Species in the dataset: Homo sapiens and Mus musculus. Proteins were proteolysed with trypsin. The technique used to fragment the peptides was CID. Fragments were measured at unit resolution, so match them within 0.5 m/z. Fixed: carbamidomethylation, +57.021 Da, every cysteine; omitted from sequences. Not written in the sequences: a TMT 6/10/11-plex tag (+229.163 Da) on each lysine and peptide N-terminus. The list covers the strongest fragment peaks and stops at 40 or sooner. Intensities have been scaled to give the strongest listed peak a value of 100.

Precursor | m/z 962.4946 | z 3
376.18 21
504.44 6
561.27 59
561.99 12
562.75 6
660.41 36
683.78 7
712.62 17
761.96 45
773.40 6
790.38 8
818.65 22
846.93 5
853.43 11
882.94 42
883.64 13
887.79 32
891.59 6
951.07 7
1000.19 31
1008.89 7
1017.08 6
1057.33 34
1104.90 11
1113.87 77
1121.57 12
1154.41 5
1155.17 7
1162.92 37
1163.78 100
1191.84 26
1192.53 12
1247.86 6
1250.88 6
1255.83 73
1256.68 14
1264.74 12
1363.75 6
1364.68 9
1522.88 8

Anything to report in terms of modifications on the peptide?
No, none.

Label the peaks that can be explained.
[(1113.87, "b18++"), (1255.83, "b21++"), (561.27, "y3"), (761.96, "b12++"), (882.94, "b14++"), (1162.92, "b19++"), (660.41, "y4"), (1057.33, "b17++"), (887.79, "y6"), (1000.19, "b16++"), (1191.84, "b20++"), (818.65, "b13++"), (376.18, "y1"), (712.62, "b11++"), (1121.57, "y8"), (853.43, "b5"), (1104.90, "b18-H2O++ or b18-NH3++"), (1522.88, "b12"), (683.78, "b10++"), (1017.08, "y17++"), (773.40, "y5"), (504.44, "y2"), (1250.88, "y9"), (1363.75, "y10")]

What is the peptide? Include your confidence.
NHQEDPSEEAGVLEYANLVGQK
Estimated confidence: 99%

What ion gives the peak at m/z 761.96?
The m/z 761.96 peak is b12++, meaning the first 12 residues (NHQEDPSEEAGV), charge 2+.